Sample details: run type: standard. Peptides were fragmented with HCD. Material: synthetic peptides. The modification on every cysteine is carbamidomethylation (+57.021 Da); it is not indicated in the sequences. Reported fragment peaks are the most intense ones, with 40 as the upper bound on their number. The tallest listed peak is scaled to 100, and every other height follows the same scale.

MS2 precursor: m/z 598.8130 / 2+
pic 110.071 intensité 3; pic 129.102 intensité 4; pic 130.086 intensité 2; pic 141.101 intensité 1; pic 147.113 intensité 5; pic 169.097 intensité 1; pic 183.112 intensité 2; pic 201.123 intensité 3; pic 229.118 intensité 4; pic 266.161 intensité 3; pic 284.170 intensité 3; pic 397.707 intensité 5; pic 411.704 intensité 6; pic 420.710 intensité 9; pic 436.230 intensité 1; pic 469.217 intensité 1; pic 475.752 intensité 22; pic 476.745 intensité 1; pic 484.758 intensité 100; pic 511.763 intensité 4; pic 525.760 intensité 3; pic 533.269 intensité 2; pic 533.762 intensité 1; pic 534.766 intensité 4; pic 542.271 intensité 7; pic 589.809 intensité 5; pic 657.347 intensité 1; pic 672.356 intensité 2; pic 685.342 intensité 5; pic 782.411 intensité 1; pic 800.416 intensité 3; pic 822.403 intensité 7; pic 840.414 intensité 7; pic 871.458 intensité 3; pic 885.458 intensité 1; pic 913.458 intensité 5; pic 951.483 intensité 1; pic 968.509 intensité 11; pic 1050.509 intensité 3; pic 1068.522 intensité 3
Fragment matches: {"147.11": "y1", "284.17": "y2", "672.36": "y5", "800.42": "y6", "871.46": "y7", "436.23": "y7^2", "968.51": "y8", "484.76": "y8^2", "542.27": "y9^2", "229.12": "b2", "782.41": "b7", "913.46": "b8", "1050.51": "b9", "525.76": "b9^2", "129.10": "y1-H2O", "130.09": "y1-NH3", "266.16": "y2-H2O", "951.48": "y8-NH3", "475.75": "y8-H2O^2", "533.27": "y9-H2O^2", "533.76": "y9-NH3^2", "201.12": "a2", "885.46": "a8", "589.81": "prec-H2O^2", "141.10": "PA-CO internal", "169.10": "PA internal", "685.34": "PAQRTM internal", "110.07": "Imm-H"}
Rank 1: LDPAQRTMHK (secure, 99%)
PTMs: none | Chemical formula: C50H85N17O15S | Precursor mass error: -1.4 ppm | Cleavages seen: 8 of 9 | Observed mass: 1195.611 Da